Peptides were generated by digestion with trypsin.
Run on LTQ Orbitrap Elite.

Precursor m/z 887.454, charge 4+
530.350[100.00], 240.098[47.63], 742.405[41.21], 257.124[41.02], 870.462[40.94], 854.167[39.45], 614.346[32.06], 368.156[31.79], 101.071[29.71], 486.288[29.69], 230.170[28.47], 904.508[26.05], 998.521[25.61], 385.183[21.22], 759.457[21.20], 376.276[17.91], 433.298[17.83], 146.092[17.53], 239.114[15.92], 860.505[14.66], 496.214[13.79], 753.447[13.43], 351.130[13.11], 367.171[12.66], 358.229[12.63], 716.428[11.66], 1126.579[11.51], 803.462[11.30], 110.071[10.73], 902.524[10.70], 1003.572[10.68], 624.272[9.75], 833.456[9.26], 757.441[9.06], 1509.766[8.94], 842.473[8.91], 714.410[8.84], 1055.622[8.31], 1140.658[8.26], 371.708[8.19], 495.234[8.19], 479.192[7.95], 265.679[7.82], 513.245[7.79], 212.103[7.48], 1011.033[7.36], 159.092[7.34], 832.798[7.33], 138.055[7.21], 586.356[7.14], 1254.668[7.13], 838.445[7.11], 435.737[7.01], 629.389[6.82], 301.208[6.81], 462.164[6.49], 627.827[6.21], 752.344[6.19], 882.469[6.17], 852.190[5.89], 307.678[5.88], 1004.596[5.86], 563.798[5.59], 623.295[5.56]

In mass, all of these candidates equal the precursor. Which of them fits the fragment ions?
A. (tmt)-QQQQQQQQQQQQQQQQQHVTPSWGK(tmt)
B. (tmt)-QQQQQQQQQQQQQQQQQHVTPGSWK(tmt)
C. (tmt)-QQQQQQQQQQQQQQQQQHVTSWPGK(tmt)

Answer C: (tmt)-QQQQQQQQQQQQQQQQQHVTSWPGK(tmt). The matched b and y ions number 13 for A, 12 for B and 15 for C.

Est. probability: 0.99
Assignments: {"y1": 376.276, "y2": 433.298, "y3": 530.350, "y3(2+)": 265.679, "y4": 716.428, "y5": 803.462, "y6": 904.508, "y7": 1003.572, "b1": 358.229, "b2": 486.288, "b3": 614.346, "b4": 742.405, "b5": 870.462, "b6": 998.521, "b7": 1126.579, "a3": 586.356, "a4": 714.410, "a5": 842.473, "internal-QQ": 257.124, "internal-QQQ": 385.183, "internal-QQQQ": 513.245, "imm(Q)": 101.071, "imm(H)": 110.071, "imm(W)": 159.092, "whole tag": 230.170}